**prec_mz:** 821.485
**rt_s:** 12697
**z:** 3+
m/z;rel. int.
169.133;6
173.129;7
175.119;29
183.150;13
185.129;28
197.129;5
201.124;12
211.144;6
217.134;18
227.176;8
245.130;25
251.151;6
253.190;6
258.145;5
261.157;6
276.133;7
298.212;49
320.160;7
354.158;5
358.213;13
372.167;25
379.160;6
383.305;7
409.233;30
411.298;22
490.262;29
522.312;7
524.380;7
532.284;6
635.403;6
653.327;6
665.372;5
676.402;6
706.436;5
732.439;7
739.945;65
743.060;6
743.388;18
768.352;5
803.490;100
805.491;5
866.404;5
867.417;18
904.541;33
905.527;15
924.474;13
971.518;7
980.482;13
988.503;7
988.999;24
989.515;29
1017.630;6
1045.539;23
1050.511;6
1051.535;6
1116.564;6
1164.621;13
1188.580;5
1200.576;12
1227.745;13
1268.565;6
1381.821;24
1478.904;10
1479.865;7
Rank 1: LALLLSTANSPPGPLLTPALLPHR
Certainty: 99%
Next best: none
Chemical formula: C114H192N30O30
Intensity explained: 52%
Bonds covered: 15 of 23
Source protein: Vezatin (VEZT, Q9HBM0)
Organism: Homo sapiens
Residues whose order the peaks leave open: L1-A2, S6-S10, P12-G13, P14-L15, P22-H23
Assigned peaks:
803.490 y7+
739.945 y14++
298.212 b3+
904.541 y8+
409.233 y3+
175.119 y1+
185.129 b2+
1381.821 y13+
411.298 b4+
1227.745 y11+
183.150 int(PL-CO)
201.124 int(LS)
1478.904 y14+
227.176 int(LL)
524.380 b5+
383.305 a4+
522.312 y4+
173.129 int(LS-CO)
635.403 y5+
1017.630 y9+
211.144 int(PL)
706.436 y6+

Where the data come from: The sample was obtained from Homo sapiens. The protease used was trypsin. Fragmented by HCD.